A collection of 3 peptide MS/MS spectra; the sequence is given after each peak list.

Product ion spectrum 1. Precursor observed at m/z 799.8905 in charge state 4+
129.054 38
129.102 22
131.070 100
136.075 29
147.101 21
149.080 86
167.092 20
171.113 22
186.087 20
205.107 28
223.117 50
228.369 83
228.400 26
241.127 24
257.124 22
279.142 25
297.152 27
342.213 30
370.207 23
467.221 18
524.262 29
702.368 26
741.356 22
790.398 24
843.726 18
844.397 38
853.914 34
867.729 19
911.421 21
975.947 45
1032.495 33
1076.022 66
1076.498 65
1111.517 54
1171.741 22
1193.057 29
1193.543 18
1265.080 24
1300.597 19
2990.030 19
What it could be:
* LGAGALNAGSYASLEDTSDKLDGTASEDGRVR, 0.90
Molecular formula: C131H214N40O53; Precursor error: +1.5 ppm; Bonds covered: 14 of 31; Species: Homo sapiens
Fragment ions: imm Y (136.075); b2 (171.113); internal-GAG (186.087); internal-GAGA (257.124); y8(3+) (297.152); a5 (342.213); b5 (370.207); y10(2+) (524.262); y13(2+) (702.368); y21(3+) (741.356); y24(3+) (843.726); y16(2+) (853.914); y17(2+) (911.421); y18(2+) (975.947); y19(2+) (1032.495); y20(2+) (1076.022); y21(2+) (1111.517); y22(2+) (1193.057); y24(2+) (1265.080); y25(2+) (1300.597)

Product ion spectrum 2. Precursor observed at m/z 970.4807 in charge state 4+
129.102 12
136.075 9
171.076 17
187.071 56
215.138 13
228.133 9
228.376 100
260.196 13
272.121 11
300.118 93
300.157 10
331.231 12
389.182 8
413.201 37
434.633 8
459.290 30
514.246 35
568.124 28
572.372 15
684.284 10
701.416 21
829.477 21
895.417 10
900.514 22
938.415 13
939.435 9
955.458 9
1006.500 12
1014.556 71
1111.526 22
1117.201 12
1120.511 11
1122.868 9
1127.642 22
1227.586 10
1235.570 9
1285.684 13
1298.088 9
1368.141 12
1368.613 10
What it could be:
* (ac)-AGELTPEEEAQYKKAFSAVDTDGNGTINAQELGAALK, 0.90
Molecular formula: C167H264N44O62; Precursor error: +2.0 ppm; Bonds covered: 13 of 36; Species: Homo sapiens
Fragment ions: y1-H2O (129.102); imm Y (136.075); b2 (171.076); internal-GE (187.071); internal-LT (215.138); internal-IN (228.133); y2 (260.196); a3 (272.121); b3 (300.118); y3 (331.231); b4 (413.201); y5 (459.290); b5 (514.246); y6 (572.372); internal-PEEEAQ (684.284); y7 (701.416); y8 (829.477); y9 (900.514); y10 (1014.556); y11 (1127.642)

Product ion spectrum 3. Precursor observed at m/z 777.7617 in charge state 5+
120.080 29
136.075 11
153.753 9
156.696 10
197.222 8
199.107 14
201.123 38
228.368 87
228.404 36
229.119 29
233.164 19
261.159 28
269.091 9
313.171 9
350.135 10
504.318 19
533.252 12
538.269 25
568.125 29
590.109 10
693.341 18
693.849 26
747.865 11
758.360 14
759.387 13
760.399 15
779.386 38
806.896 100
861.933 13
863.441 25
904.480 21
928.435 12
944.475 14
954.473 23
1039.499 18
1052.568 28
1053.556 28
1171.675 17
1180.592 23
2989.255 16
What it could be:
* DLIDNSFNRYTFNEDEGELPEWFVQEEKQHR, 0.90
Molecular formula: C172H246N46O58; Precursor error: +0.2 ppm; Bonds covered: 8 of 30; Species: Homo sapiens
Fragment ions: imm F (120.080); imm Y (136.075); a2 (201.123); b2 (229.119); b9(2+) (538.269); y10(2+) (693.849); y11(2+) (758.360); y12(2+) (806.896); y13(2+) (863.441); y7 (954.473); y8 (1053.556)

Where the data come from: Species listed for the study: Homo sapiens and Mus musculus. The study identifies protein partners of endogenous LINE-1 ORF1p in differentiated dopaminergic neurons (human LUHMES and mouse MN9D) by immunoprecipitation with ORF1p antibodies versus rabbit IgG control, followed by quantitative LC-MS/MS. The sample: material: differentiated dopaminergic neurons. Digestion protease: trypsin. MS2 spectra: HCD, acquired on Orbitrap Exploris 480.